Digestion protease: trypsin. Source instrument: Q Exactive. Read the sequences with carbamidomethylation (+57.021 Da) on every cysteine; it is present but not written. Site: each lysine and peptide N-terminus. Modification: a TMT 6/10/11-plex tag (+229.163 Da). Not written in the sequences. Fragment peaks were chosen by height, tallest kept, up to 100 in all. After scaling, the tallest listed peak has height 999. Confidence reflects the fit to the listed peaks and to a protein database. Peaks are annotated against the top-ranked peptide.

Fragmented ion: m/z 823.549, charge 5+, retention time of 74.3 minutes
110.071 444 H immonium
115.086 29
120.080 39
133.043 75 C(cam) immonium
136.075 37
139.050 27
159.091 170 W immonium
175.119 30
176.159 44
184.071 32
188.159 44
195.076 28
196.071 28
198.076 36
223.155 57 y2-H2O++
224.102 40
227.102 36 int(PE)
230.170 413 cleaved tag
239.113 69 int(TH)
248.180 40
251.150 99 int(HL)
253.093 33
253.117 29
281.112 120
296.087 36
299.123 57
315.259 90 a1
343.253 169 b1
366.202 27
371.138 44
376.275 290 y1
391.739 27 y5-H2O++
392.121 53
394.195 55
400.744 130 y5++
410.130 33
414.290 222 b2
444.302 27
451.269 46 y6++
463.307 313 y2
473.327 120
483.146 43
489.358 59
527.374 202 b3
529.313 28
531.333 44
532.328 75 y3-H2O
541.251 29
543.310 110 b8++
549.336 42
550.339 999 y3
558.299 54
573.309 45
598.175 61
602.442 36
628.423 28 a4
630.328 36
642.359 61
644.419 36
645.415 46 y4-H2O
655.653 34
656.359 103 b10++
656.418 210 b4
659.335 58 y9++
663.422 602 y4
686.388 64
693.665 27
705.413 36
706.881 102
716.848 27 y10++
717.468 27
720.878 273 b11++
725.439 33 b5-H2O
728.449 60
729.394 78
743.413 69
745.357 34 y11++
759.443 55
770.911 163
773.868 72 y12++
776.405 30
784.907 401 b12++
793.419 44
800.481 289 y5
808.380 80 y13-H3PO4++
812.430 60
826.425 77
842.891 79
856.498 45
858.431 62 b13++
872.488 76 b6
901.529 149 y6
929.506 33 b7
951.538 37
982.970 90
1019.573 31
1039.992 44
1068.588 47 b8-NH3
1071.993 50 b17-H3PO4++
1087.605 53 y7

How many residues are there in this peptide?
31 residues.

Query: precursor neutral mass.
4112.709 Da, i.e. (m/z − 1.00728) × 5.

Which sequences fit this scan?
IALESEGRPEEQM[+15.9949]ES[+79.9663]DNCS[+79.9663]GGDDDWTHLSSK, probability 99%

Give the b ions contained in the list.
b1, b2, b3, b4, b6, b7, b8, b10, b11, b12 and b13.

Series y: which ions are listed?
y1, y2, y3, y4, y5, y6, y7, y9, y10, y11 and y12.

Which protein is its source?
Sequestosome-1 (SQSTM1, Q13501), residues 314 to 344.